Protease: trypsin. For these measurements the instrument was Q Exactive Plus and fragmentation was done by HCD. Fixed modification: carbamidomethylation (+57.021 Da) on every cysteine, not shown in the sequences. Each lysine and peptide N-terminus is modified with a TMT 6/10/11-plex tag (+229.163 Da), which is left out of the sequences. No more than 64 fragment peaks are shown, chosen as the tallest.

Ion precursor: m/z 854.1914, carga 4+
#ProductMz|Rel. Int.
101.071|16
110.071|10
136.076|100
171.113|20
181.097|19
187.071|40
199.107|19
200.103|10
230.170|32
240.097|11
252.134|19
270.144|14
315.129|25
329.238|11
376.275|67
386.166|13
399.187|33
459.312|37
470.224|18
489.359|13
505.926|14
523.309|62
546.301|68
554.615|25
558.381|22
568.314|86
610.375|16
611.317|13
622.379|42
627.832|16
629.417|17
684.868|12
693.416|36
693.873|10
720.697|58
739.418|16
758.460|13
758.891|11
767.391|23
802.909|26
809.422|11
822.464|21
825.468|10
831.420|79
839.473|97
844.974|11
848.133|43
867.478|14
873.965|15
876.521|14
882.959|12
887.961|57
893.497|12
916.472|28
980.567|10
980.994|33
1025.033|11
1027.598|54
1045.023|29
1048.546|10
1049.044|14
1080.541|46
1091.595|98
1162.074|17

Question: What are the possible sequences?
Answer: VFVGMLHGGTGTM[Oxidation]AGLGEQAYPTAEAVM[Oxidation]K
ID confidence: almost certain

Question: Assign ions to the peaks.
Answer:
imm. Q: 101.071
imm. H: 110.071
imm. Y: 136.076
internal GL: 171.113
internal PT-H2O: 181.097
internal GE: 187.071
internal PT: 199.107
internal QA: 200.103
tag ion: 230.170
internal PTA-H2O: 252.134
internal PTA: 270.144
internal GEQ: 315.129
b1: 329.238
y1: 376.275
internal GEQA: 386.166
internal PTAE: 399.187
y2-CH4SO: 459.312
internal PTAEA: 470.224
y2: 523.309
y8^2: 546.301
y3-CH4SO: 558.381
y3: 622.379
y9^2: 627.832
y4-CH4SO: 629.417
b12-H2O^2: 684.868
y4: 693.416
b12^2: 693.873
y5-CH4SO: 758.460
b13^2: 767.391
b14^2: 802.909
y5: 822.464
b15^2: 831.420
b6: 876.521
b16^2: 887.961
y6: 893.497
b17^2: 916.472
b18^2: 980.994
y8-CH4SO: 1027.598
b19^2: 1045.023
b20^2: 1080.541
y8: 1091.595
b21^2: 1162.074

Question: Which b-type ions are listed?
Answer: b1, b6, b12, b13, b14, b15, b16, b17, b18, b19, b20 and b21.

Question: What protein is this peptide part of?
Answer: Adenylosuccinate lyase (DQK91_02565, A0A6P1ZM09), residues 188 to 216.

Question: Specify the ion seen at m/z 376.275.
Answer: That peak, m/z 376.275, is y1: the last residue (K), charge 1+.